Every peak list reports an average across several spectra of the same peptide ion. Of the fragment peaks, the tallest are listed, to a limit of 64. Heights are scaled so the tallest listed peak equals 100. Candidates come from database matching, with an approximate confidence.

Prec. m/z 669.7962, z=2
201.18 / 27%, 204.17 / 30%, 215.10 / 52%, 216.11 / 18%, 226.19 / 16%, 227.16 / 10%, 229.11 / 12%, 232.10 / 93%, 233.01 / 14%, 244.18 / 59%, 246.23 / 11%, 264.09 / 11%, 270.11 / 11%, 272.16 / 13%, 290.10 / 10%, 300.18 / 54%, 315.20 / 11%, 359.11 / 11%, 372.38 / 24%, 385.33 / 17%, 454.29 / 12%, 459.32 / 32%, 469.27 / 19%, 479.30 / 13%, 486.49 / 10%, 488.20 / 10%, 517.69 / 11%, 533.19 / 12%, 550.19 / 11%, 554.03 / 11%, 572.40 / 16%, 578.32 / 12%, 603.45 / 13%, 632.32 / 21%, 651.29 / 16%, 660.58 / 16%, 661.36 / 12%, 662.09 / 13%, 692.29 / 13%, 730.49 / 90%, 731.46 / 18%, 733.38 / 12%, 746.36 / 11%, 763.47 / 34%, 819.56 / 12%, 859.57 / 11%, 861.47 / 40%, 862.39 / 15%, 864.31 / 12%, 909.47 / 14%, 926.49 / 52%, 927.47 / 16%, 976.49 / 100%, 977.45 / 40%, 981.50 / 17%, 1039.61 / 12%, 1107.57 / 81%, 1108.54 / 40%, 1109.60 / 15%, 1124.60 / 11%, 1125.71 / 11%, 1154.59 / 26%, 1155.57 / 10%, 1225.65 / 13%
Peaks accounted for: 244.18 is y2; 315.20 is y3; 372.38 is y4; 459.32 is y5; 572.40 is y6; 730.49 is y8; 861.47 is y9; 976.49 is y10; 1107.57 is y11; 232.10 is b2; 226.19 is y2-H2O; 204.17 is a2; 731.46 is y8 M+1; 977.45 is y10 M+1; 1108.54 is y11 M+1
Proposed sequence: AC[Carbamidomethyl]MN[Deamidated]MGTLSGAPK (very strong)
Calculated mass: 1337.5778 Da
Bonds covered: 9 of 12
Protein: Anthranilate synthase component 1 (trpE, P00895)
Position in protein: 419-431
Residues the ladder does not order: A1-C2, G6-T7, P12-K13

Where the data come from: The analysed material came from Escherichia coli. Fragmentation type: HCD. Fragment masses are of low resolution, good to about 0.5 m/z.